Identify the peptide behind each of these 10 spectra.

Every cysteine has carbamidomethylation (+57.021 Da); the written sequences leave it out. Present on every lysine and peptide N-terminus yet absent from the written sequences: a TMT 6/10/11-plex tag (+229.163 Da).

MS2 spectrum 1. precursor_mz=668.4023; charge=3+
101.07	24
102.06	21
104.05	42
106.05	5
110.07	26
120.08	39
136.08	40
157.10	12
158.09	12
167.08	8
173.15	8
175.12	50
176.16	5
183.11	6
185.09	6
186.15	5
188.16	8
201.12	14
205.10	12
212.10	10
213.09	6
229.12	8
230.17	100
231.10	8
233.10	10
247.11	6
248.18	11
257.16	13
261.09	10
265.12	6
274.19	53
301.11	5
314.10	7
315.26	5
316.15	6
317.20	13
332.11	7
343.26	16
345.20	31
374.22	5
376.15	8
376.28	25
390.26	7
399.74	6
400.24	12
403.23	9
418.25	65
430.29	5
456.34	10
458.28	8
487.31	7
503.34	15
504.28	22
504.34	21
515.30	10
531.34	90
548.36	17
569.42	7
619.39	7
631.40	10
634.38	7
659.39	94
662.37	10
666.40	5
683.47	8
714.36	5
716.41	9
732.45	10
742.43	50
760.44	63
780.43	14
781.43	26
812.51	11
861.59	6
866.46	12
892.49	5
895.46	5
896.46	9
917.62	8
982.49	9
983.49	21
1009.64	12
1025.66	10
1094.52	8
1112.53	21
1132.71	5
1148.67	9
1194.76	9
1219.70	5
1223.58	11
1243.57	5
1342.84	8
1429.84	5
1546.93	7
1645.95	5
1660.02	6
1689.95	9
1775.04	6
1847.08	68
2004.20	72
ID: DLGFFGIYKGAK
Est. probability: 90%
Intensity explained: 20%; Bond coverage: 9 of 11; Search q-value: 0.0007; Taxon: Homo sapiens
Marked peaks: 120.08 Imm-F, 136.08 Imm-Y, 230.17 intact tag, 317.20 a1, 345.20 b1, 376.28 y1, 430.29 a2, 458.28 b2, 487.31 a3, 504.34 y3, 515.30 b3, 634.38 a4, 662.37 b4, 861.59 y4, 866.46 b6, 1194.76 y7

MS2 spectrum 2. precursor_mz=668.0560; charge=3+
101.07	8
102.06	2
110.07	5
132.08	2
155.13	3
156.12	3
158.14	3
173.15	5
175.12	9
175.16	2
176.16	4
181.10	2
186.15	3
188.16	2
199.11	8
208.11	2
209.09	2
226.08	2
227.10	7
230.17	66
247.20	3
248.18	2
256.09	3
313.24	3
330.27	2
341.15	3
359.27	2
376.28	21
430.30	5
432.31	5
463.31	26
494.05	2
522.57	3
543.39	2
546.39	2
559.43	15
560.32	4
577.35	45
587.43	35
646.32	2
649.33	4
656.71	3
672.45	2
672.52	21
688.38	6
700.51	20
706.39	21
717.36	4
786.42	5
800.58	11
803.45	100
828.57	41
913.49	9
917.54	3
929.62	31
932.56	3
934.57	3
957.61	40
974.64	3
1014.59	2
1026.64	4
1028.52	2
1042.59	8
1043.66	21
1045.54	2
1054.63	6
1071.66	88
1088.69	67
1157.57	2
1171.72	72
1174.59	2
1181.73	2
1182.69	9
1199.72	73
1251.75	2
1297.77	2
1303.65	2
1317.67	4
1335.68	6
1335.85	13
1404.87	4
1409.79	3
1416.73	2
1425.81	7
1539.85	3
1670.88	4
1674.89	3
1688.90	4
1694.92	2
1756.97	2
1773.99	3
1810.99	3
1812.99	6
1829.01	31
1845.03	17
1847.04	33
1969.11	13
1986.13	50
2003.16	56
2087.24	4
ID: KIQENQPENSK
Est. probability: 99%
Intensity explained: 64%; Bond coverage: 10 of 10; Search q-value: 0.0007; Taxon: Homo sapiens
Marked peaks: 101.07 Imm-Q, 102.06 Imm-E, 199.11 internal PE-CO, 209.09 internal PE-H2O, 227.10 internal PE, 230.17 intact tag, 341.15 internal PEN, 376.28 y1, 463.31 y2, 559.43 a1, 560.32 y3-NH3, 577.35 y3, 587.43 b1, 672.52 a2, 688.38 y4-H2O, 700.51 b2, 706.39 y4, 786.42 y5-NH3, 800.58 a3, 803.45 y5, 828.57 b3, 913.49 y6-H2O, 929.62 a4, 957.61 b4, 1028.52 y7-NH3, 1043.66 a5, 1045.54 y7, 1054.63 b5-NH3, 1071.66 b5, 1157.57 y8-NH3, 1171.72 a6, 1174.59 y8, 1182.69 b6-NH3, 1199.72 b6, 1425.81 b8, 1539.85 b9

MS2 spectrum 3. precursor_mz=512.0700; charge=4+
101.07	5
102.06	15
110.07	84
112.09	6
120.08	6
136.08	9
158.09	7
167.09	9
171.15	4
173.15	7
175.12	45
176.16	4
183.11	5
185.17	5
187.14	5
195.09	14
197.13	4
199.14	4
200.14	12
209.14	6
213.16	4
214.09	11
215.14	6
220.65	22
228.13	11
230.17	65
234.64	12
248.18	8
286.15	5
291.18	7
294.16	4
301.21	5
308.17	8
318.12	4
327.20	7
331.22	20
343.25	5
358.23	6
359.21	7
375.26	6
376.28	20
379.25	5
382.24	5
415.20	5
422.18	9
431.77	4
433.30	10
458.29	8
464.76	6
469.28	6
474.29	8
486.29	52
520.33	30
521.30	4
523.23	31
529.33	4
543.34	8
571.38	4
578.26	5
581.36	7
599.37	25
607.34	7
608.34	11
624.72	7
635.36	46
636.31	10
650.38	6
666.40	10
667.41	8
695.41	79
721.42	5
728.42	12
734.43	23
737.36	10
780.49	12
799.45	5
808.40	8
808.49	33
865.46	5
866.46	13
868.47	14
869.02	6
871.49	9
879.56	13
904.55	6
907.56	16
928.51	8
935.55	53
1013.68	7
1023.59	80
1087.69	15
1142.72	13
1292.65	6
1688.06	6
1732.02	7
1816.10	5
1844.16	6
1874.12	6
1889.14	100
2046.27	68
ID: EIALKELEKER
Est. probability: 90%
Intensity explained: 13%; Bond coverage: 6 of 10; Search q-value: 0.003; Taxon: Homo sapiens
Marked peaks: 102.06 Imm-E, 112.09 Imm-R-NH3, 158.09 y1-NH3, 175.12 y1, 230.17 intact tag, 286.15 y2-H2O, 331.22 y3^2, 359.21 b1, 543.34 b3, 1013.68 b5, 1142.72 b6

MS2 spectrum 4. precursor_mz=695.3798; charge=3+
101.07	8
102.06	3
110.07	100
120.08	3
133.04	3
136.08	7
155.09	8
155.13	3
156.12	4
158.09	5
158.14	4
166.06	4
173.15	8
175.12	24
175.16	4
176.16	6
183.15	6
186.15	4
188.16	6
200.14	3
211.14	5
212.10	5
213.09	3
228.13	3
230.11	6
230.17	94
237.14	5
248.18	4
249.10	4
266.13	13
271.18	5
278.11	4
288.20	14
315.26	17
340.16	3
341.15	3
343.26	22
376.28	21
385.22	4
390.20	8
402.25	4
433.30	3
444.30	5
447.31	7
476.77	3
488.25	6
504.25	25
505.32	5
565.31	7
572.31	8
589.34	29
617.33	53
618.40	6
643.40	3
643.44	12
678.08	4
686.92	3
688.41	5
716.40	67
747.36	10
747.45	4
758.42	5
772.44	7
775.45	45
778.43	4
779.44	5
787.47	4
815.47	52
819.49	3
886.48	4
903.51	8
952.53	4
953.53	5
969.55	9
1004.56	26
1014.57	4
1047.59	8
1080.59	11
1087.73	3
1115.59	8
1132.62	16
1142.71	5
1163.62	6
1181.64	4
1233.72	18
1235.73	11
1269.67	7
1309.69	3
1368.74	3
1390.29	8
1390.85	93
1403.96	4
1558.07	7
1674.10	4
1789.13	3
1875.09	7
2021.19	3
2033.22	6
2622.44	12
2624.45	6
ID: CNIVVHQTQPLYNIR
Est. probability: 99%
Intensity explained: 62%; Bond coverage: 13 of 14; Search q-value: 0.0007; Taxon: Homo sapiens
Marked peaks: 101.07 Imm-Q, 110.07 Imm-H, 133.04 Imm-C(cam), 136.08 Imm-Y, 158.09 y1-NH3, 175.12 y1, 183.15 internal PL-CO, 200.14 internal NI-CO, 211.14 internal PL, 212.10 internal QT-H2O, 228.13 internal NI, 230.11 internal QT, 230.17 intact tag, 237.14 internal VH, 266.13 internal HQ, 271.18 y2-NH3, 278.11 internal YN, 288.20 y2, 385.22 y3-NH3, 390.20 b1, 402.25 y3, 476.77 b6^2, 488.25 internal PLYN, 504.25 b2, 565.31 y4, 589.34 a3, 617.33 b3, 688.41 a4, 716.40 b4, 758.42 y6-NH3, 775.45 y6, 787.47 a5, 815.47 b5, 886.48 y7-NH3, 903.51 y7, 952.53 b6, 1004.56 y8, 1080.59 b7, 1115.59 y9-NH3, 1132.62 y9, 1163.62 b8-H2O, 1181.64 b8, 1269.67 y10, 1309.69 b9, 1368.74 y11

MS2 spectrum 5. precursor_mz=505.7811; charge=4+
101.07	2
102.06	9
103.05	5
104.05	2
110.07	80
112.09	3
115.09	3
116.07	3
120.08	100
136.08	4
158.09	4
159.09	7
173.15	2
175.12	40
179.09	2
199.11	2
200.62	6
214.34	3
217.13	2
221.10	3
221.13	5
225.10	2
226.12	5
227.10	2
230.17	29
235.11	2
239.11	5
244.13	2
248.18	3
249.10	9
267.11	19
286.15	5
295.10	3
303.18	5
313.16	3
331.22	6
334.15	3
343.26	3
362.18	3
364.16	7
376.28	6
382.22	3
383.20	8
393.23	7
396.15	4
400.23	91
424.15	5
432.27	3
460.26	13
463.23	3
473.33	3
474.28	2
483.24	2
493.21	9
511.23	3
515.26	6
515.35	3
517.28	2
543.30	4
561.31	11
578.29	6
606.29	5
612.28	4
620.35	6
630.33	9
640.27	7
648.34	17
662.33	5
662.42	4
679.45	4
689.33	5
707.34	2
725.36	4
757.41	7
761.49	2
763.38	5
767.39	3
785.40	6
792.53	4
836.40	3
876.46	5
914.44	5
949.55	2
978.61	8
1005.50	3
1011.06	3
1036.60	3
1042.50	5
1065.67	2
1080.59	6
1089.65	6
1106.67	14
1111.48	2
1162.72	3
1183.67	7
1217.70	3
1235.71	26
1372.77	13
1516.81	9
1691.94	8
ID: TETSHEQWLFKR
Est. probability: 99%
Intensity explained: 59%; Bond coverage: 10 of 11; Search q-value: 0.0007; Taxon: Homo sapiens
Marked peaks: 101.07 Imm-Q, 102.06 Imm-E, 110.07 Imm-H, 112.09 Imm-R-NH3, 120.08 Imm-F, 158.09 y1-NH3, 159.09 Imm-W, 175.12 y1, 225.10 internal SH, 230.17 intact tag, 239.11 internal HE-CO, 249.10 internal HE-H2O, 267.11 internal HE, 331.22 b1, 432.27 a2, 460.26 b2, 515.35 y2-NH3, 543.30 b3-H2O, 561.31 b3, 620.35 a4, 630.33 b4-H2O, 648.34 b4, 662.33 b9-H2O^2, 662.42 y3-NH3, 679.45 y3, 757.41 a5, 767.39 b5-H2O, 785.40 b5, 792.53 y4, 914.44 b6, 978.61 y5, 1042.50 b7, 1089.65 y6-NH3, 1106.67 y6, 1217.70 y7-H2O, 1235.71 y7, 1372.77 y8

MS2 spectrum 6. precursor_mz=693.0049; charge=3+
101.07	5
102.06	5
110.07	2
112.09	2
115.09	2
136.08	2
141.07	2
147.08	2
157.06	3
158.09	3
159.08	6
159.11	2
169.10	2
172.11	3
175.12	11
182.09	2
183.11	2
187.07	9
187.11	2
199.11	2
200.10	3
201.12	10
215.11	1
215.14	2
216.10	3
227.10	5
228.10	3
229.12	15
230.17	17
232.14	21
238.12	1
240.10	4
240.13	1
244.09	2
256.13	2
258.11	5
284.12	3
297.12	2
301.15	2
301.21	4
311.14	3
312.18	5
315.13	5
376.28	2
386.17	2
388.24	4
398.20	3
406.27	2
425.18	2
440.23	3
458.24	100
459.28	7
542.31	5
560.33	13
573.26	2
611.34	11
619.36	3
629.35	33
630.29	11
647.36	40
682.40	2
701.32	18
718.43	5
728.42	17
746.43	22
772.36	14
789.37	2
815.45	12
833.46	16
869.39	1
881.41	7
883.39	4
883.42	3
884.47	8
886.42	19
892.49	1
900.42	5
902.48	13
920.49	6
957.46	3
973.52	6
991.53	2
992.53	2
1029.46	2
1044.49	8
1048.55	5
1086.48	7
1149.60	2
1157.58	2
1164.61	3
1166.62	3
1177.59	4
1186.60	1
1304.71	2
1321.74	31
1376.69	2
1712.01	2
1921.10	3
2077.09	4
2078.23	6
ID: ASATSVSSAGEQAAGDPEGR
Est. probability: 99%
Intensity explained: 72%; Bond coverage: 18 of 19; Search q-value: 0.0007; Taxon: Homo sapiens
Marked peaks: 101.07 Imm-Q, 102.06 Imm-E, 112.09 Imm-R-NH3, 141.07 internal SA-H2O, 158.09 y1-NH3, 159.08 internal SA, 159.11 internal SV-CO, 169.10 internal SV-H2O, 172.11 internal QA-CO, 175.12 y1, 187.07 internal GE, 187.11 internal SV, 199.11 internal PE-CO, 200.10 internal QA, 215.11 y2-NH3, 216.10 internal SAG, 227.10 internal PE, 230.17 intact tag, 232.14 y2, 240.10 internal EQ-H2O, 244.09 internal AGD, 258.11 internal EQ, 297.12 internal GEQ-H2O, 301.21 b1, 315.13 internal GEQ, 386.17 internal AGEQ, 388.24 b2, 440.23 y4-H2O, 458.24 y4, 459.28 b3, 542.31 b4-H2O, 560.33 b4, 573.26 y5, 619.36 a5, 629.35 b5-H2O, 630.29 y6, 647.36 b5, 701.32 y7, 718.43 a6, 728.42 b6-H2O, 746.43 b6, 772.36 y8, 815.45 b7-H2O, 833.46 b7, 883.39 y9-NH3, 892.49 a8, 900.42 y9, 902.48 b8-H2O, 920.49 b8, 973.52 b9-H2O, 991.53 b9, 1029.46 y10, 1048.55 b10, 1086.48 y11, 1149.60 a11, 1177.59 b11, 1376.69 b13

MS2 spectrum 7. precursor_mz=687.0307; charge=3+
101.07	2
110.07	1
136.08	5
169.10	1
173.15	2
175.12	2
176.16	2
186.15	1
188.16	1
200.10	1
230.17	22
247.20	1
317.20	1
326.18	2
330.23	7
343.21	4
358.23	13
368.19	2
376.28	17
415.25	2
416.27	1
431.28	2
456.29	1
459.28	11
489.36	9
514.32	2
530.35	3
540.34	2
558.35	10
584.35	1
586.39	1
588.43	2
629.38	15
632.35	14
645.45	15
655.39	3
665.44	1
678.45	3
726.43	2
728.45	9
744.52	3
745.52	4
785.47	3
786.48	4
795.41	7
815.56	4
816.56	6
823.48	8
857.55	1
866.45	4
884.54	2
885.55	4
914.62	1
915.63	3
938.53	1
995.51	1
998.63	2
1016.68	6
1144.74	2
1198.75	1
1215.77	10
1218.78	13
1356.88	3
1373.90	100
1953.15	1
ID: SVTDYAQQNPAAQIPAR
Est. probability: 90%
Intensity explained: 20%; Bond coverage: 12 of 16; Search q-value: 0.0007; Taxon: Homo sapiens
Marked peaks: 101.07 Imm-Q, 136.08 Imm-Y, 175.12 y1, 230.17 intact tag, 317.20 b1, 326.18 y3-NH3, 343.21 y3, 416.27 b2, 456.29 y4, 584.35 y5, 632.35 b4, 655.39 y6, 726.43 y7, 795.41 b5, 823.48 y8, 866.45 b6

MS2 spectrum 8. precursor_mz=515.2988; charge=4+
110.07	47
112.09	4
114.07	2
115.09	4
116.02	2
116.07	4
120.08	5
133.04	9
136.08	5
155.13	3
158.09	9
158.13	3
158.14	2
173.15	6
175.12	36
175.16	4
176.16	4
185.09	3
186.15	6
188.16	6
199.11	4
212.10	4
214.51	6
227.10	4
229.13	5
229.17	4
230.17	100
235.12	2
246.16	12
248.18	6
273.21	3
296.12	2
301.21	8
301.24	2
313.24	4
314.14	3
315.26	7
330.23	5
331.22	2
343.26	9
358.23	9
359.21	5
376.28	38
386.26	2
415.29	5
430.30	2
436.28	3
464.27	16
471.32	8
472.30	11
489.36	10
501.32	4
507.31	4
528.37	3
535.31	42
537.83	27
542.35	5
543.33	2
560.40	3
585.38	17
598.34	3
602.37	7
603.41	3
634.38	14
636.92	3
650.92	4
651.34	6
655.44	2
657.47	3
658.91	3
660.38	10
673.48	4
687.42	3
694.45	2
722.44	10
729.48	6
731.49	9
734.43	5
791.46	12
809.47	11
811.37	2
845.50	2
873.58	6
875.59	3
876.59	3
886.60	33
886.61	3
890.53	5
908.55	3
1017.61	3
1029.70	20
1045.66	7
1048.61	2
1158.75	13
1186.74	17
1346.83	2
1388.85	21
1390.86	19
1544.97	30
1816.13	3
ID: ELLHSVHPESPNLK
Est. probability: 99%
Intensity explained: 31%; Bond coverage: 9 of 13; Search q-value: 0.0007; Taxon: Homo sapiens
Marked peaks: 110.07 Imm-H, 230.17 intact tag, 331.22 a1, 359.21 b1, 376.28 y1, 472.30 b2, 489.36 y2, 585.38 b3, 603.41 y3, 694.45 a4, 722.44 b4, 791.46 b5-H2O, 809.47 b5, 890.53 b6-H2O, 908.55 b6

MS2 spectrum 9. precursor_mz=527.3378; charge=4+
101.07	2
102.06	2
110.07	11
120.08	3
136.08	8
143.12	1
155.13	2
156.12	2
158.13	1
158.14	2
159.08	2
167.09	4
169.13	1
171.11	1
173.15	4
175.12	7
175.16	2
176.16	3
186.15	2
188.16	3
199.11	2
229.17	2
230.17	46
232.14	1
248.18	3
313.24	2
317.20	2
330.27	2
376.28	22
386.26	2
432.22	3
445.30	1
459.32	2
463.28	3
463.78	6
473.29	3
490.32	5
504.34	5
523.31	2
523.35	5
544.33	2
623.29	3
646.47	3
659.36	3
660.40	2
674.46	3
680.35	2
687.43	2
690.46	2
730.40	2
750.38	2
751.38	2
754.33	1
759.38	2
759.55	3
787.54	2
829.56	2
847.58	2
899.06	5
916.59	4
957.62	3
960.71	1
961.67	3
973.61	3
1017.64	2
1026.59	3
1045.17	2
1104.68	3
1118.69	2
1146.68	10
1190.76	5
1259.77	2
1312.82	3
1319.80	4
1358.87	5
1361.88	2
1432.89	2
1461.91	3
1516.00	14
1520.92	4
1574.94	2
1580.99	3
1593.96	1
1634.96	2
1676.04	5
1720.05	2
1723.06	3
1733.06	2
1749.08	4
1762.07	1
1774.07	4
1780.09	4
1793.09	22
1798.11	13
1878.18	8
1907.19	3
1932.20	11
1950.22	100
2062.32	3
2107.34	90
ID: SKIETEIKNK
Est. probability: 90%
Intensity explained: 21%; Bond coverage: 9 of 9; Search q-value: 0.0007; Taxon: Homo sapiens
Marked peaks: 102.06 Imm-E, 230.17 intact tag, 317.20 b1, 376.28 y1, 473.29 y2-NH3, 490.32 y2, 646.47 a2, 660.40 y7^2, 674.46 b2, 759.55 a3, 787.54 b3, 847.58 y3, 916.59 b4, 1017.64 b5, 1118.69 a6, 1146.68 b6, 1190.76 y6, 1259.77 b7, 1319.80 y7, 1432.89 y8

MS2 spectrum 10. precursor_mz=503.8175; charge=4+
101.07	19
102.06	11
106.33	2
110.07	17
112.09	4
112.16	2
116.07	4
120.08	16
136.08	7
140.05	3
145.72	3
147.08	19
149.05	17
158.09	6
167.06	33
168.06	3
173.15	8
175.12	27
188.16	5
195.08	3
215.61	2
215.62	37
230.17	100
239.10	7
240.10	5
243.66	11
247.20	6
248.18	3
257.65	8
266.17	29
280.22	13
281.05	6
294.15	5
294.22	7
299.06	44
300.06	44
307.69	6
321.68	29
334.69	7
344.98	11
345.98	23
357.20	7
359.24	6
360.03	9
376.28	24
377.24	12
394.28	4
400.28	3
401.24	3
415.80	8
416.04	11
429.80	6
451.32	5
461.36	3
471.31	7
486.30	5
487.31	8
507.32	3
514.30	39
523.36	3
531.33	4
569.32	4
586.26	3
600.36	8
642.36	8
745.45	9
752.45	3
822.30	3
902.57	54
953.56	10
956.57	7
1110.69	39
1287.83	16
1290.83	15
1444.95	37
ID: KLSDPPKAEAIR
Est. probability: 90%
Intensity explained: 26%; Bond coverage: 6 of 11; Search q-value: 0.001; Taxon: Homo sapiens
Marked peaks: 102.06 Imm-E, 112.09 Imm-R-NH3, 158.09 y1-NH3, 175.12 y1, 230.17 intact tag, 294.22 b1^2, 359.24 y3, 394.28 b3^2, 507.32 y7^2, 902.57 b4, 1110.69 y8

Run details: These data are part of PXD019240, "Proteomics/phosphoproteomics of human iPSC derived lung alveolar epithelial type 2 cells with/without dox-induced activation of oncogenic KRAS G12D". Sample organism: Homo sapiens. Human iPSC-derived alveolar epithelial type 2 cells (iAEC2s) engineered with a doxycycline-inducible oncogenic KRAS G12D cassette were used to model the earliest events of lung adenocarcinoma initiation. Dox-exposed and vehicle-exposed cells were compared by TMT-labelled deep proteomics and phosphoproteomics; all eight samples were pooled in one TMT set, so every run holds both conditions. The protein sample was treated with trypsin for digestion. The mass spectrometer was Q Exactive HF-X. Note that fragments of known charge are reported as if singly charged.